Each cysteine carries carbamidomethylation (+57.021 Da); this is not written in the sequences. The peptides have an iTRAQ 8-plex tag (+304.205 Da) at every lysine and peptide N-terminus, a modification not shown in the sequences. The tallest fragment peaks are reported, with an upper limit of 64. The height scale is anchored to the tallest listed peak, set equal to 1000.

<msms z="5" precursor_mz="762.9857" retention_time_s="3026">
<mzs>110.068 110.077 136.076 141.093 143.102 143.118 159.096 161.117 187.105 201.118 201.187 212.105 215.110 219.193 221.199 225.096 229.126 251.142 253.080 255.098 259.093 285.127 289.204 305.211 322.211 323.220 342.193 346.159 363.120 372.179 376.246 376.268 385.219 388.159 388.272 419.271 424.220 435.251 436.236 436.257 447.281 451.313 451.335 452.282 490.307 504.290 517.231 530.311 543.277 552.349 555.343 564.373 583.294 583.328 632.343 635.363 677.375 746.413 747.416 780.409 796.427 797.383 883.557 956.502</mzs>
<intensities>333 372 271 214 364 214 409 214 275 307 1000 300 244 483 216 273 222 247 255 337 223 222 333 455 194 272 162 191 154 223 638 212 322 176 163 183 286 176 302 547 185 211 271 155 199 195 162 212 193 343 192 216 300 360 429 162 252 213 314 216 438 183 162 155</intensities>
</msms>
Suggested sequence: MFVDLNPDSDKIIYSHFTCATDTENIR
Probability: 60%
Not ruled out: none of these (40%)
Identified fragments: 632.34 is y_5; 436.26 is b_1; 583.33 is b_2; 385.22 is y_3-NH3; 136.08 is immonium Y; 305.21 is tag ion

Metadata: The material is from Rattus norvegicus. The sample: strain: Sprague-Dawley; material: whole brain tissue; time: 24 h after surgery; mixed groups: cecal ligation and puncture sepsis and sham surgery. Peptides were produced with trypsin as the protease. What were the spectra measured on? TripleTOF 5600.